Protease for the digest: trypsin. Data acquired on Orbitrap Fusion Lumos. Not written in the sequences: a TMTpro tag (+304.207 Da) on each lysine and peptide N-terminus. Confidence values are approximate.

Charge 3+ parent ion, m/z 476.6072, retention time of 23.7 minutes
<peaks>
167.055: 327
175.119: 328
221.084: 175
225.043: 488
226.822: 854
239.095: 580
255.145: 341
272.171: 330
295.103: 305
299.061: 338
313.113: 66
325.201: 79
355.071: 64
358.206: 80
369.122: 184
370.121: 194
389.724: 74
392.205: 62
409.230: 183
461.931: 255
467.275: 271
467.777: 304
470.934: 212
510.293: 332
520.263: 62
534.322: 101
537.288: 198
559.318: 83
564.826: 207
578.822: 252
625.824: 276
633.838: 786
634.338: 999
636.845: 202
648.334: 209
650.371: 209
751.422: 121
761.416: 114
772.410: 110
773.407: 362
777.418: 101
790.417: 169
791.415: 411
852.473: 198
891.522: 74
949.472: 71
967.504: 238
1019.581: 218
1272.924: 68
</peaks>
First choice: RDTTLQHPR
Chance of being right: 0.99
PTMs: only the fixed ones
Molecular formula: C54[13C]7H103N19[15N]2O18
Calculated monoisotopic mass: 1426.7965 Da
Bonds covered: 7 of 8
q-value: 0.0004
Fragment annotation: {"y1": 175.119, "y2": 272.171, "y3": 409.230, "y4": 537.288, "y5": 650.371, "y6": 751.422, "y7": 852.473, "b4++": 389.724, "b5": 891.522, "b6": 1019.581, "b6++": 510.293, "b7++": 578.822, "y2-NH3": 255.145, "y3-NH3": 392.205, "y4-NH3": 520.263, "b2-NH3": 559.318, "b4-NH3": 761.416, "prec-NH3+++": 470.934}